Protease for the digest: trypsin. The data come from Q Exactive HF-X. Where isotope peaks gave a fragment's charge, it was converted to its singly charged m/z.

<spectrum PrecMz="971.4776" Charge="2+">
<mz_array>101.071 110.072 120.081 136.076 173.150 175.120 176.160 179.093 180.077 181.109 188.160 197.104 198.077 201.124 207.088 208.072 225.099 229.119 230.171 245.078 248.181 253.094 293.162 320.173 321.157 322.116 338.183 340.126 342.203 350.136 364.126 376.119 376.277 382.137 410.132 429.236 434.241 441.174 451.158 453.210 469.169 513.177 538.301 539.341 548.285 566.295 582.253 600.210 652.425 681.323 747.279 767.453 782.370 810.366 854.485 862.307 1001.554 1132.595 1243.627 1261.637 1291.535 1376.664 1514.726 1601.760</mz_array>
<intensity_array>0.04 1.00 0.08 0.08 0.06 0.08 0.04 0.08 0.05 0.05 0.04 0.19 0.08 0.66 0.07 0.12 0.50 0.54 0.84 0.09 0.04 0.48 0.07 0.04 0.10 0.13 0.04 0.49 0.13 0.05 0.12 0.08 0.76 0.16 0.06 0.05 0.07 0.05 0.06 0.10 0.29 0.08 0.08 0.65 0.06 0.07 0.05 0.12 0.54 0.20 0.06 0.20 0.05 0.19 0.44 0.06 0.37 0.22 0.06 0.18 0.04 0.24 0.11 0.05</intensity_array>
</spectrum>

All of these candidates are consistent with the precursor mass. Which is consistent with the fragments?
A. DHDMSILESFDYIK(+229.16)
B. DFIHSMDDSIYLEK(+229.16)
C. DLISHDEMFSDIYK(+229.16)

C: DLISHDEMFSDIYK(+229.16). The counts of b and y ions that match are 5 for A, 1 for B and 15 for C.

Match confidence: almost certain
Labelled peaks:
110.07 imm H
120.08 imm F
136.08 imm Y
197.10 internal-SH-CO
201.12 a2
207.09 internal-SH-H2O
225.10 internal-SH
229.12 b2
230.17 intact tag
245.08 internal-DE
253.09 internal-HD
320.17 internal-ISH-H2O
322.12 internal-SHD-H2O
338.18 internal-ISH
340.13 internal-SHD
342.20 b3
350.14 internal-FSD
364.13 internal-HDE-H2O
376.12 internal-DEM
376.28 y1
382.14 internal-HDE
429.24 b4
453.21 internal-ISHD
469.17 internal-SHDE
513.18 internal-HDEM
538.30 a5
539.34 y2
548.29 b5-H2O
566.30 b5
652.43 y3
681.32 b6
767.45 y4
782.37 a7
810.37 b7
854.49 y5
1001.55 y6
1132.60 y7
1243.63 y8-H2O
1261.64 y8
1376.66 y9